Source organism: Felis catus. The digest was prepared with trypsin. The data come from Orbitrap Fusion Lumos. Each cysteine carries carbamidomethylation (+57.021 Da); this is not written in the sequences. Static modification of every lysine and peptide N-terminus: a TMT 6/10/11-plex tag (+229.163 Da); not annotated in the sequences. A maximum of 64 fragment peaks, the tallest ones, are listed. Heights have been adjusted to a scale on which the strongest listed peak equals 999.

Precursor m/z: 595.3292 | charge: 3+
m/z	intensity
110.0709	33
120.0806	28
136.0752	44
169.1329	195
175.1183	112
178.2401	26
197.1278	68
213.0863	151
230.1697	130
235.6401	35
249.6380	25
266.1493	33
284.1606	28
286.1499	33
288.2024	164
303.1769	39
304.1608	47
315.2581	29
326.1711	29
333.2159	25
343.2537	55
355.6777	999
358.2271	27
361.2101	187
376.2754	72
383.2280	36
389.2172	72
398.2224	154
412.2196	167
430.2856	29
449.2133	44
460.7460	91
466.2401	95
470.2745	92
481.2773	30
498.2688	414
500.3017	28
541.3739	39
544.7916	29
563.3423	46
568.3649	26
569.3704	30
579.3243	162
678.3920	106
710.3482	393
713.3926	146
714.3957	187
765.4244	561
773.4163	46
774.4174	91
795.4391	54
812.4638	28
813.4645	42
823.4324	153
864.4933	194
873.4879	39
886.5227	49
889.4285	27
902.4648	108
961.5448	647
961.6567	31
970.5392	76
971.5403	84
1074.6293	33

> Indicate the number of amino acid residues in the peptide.
14 residues in total.

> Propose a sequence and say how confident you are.
MHPDIPVSVIYGAR
Match confidence: 99%

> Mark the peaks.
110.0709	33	imm(H)
120.0806	28	unknown
136.0752	44	imm(Y)
169.1329	195	int(PV-CO)
175.1183	112	y1
178.2401	26	unknown
197.1278	68	int(PV)
213.0863	151	int(PD)
230.1697	130	tag ion
235.6401	35	unknown
249.6380	25	b2++
266.1493	33	int(PVS-H2O)
284.1606	28	int(PVS)
286.1499	33	y3-NH3
288.2024	164	unknown
303.1769	39	y3
304.1608	47	unknown
315.2581	29	unknown
326.1711	29	int(PDI)
333.2159	25	a1
343.2537	55	unknown
355.6777	999	b4++
358.2271	27	unknown
361.2101	187	b1
376.2754	72	unknown
383.2280	36	int(PVSV)
389.2172	72	unknown
398.2224	154	unknown
412.2196	167	b5++
430.2856	29	unknown
449.2133	44	y4-NH3
460.7460	91	b6++
466.2401	95	y4
470.2745	92	a2
481.2773	30	y9++
498.2688	414	b2
500.3017	28	unknown
541.3739	39	unknown
544.7916	29	b8-H2O++
563.3423	46	unknown
568.3649	26	unknown
569.3704	30	unknown
579.3243	162	y5
678.3920	106	y6
710.3482	393	b4
713.3926	146	unknown
714.3957	187	unknown
765.4244	561	y7
773.4163	46	unknown
774.4174	91	unknown
795.4391	54	a5
812.4638	28	unknown
813.4645	42	unknown
823.4324	153	b5
864.4933	194	y8
873.4879	39	unknown
886.5227	49	unknown
889.4285	27	unknown
902.4648	108	unknown
961.5448	647	y9
961.6567	31	unknown
970.5392	76	unknown
971.5403	84	unknown
1074.6293	33	y10

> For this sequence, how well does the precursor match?
Theoretical m/z = 595.3291, thus error = +0.2 ppm.